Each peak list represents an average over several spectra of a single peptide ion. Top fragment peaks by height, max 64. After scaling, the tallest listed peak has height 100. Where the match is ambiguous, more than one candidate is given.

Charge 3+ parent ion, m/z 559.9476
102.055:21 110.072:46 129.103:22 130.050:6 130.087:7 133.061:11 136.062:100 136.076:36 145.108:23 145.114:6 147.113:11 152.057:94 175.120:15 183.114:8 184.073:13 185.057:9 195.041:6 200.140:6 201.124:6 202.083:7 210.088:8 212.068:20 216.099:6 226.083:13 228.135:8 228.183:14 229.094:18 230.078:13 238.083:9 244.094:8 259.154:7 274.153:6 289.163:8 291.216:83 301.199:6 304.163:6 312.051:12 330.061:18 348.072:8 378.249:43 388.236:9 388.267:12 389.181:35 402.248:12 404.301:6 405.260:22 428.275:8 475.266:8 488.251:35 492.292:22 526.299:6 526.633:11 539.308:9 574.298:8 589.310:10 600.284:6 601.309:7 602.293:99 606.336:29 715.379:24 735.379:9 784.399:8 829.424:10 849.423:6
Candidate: (itraq4)-EDVNINNENNSK(itraq4) (firm, 99%)
Modifications: an iTRAQ 4-plex tag on the N-terminus and an iTRAQ 4-plex tag on K12
Molecular formula: C62[13C]6H112N20[15N]2O27
Matched intensity: 40%
Peak assignments: 102.055: immonium E, 145.108: cleaved tag, 274.153: b1, 291.216: y1, 378.249: y2, 389.181: b2, 475.266: y3-NH3, 488.251: b3, 492.292: y3, 574.298: a4, 589.310: y4-NH3, 602.293: b4, 606.336: y4, 715.379: b5, 735.379: y5, 829.424: b6, 849.423: y6

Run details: Organism(s): Plasmodium falciparum. Ions fragmented via HCD.